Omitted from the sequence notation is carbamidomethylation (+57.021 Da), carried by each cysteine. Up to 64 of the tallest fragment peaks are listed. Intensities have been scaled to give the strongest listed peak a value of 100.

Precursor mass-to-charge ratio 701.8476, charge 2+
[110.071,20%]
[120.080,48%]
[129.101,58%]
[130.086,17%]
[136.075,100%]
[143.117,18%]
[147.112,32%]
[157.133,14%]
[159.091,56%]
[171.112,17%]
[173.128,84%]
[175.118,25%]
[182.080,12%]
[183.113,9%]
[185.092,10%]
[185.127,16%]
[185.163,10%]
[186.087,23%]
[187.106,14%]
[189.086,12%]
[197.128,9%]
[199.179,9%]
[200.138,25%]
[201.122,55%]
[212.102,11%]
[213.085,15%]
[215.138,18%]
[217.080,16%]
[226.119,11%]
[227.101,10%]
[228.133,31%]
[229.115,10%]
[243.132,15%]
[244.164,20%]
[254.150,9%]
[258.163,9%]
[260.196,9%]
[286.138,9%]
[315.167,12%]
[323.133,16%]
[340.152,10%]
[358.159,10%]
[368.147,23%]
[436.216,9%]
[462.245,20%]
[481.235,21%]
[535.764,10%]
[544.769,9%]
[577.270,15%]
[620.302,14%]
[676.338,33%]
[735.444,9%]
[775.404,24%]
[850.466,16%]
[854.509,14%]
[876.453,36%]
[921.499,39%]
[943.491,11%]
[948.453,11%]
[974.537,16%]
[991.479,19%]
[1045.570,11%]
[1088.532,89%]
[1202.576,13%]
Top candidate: SLNPDTVVDTWR (prob. 99%)
Modifications: none
Precursor error: -5.8 ppm
Specificity: one end was not made by the enzyme
Stretches of unproven order: S1-L2, T10-W11
Explained peaks: 1088.532 is y9, 173.128 is a2, 159.091 is Imm-W, 201.122 is b2, 876.453 is y7, 676.338 is y5, 175.118 is y1, 775.404 is y6, 462.245 is y3, 991.479 is y8, 577.270 is y4, 1202.576 is y10, 315.167 is b3, 535.764 is y9-H2O++, 544.769 is y9++, 183.113 is b2-H2O

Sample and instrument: Conditions of this sample: organism: human gut metagenome; material: feces (ex vivo cultured gut microbiota). enzyme=trypsin. MS/MS on Orbitrap Exploris 480, fragmentation by HCD.